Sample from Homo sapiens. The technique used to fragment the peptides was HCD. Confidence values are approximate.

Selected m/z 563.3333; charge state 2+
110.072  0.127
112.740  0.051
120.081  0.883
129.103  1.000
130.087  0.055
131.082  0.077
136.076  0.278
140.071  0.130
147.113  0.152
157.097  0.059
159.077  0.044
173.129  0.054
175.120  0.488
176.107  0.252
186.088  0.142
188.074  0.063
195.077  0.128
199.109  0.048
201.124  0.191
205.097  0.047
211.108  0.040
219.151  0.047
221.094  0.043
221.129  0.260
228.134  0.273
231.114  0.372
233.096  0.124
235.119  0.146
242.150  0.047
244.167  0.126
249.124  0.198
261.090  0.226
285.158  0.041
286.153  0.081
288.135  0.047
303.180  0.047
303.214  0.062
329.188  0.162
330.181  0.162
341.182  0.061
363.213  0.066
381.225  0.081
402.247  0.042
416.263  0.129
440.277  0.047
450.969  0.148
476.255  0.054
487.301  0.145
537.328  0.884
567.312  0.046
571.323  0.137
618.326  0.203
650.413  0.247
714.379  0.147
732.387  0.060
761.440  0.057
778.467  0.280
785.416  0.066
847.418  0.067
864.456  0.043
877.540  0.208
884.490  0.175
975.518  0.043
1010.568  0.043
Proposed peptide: FTVQIPHKR (0.99)
Mods: none | Molecular formula: C52H84N16O12 | Matched intensity: 52% | Backbone bonds with an ion: 7 of 8 | From protein: Guanine nucleotide-exchange factor SEC12 (PREB, Q9HCU5) | Measured neutral mass: 1124.652 Da | Residues the ladder does not order: F1-T2
Assigned peaks: [(110.072, "immonium H"), (120.081, "immonium F"), (173.129, "int. TV-CO"), (175.120, "y1"), (201.124, "int. TV"), (221.129, "a2"), (228.134, "int. VQ"), (231.114, "b2-H2O"), (235.119, "int. PH"), (242.150, "int. QI"), (249.124, "b2"), (303.214, "y2"), (330.181, "b3-H2O"), (363.213, "int. PHK"), (381.225, "y6-NH3^2+"), (440.277, "y3"), (476.255, "b4"), (537.328, "y4"), (571.323, "b5-H2O"), (650.413, "y5"), (761.440, "y6-NH3"), (778.467, "y6"), (877.540, "y7")]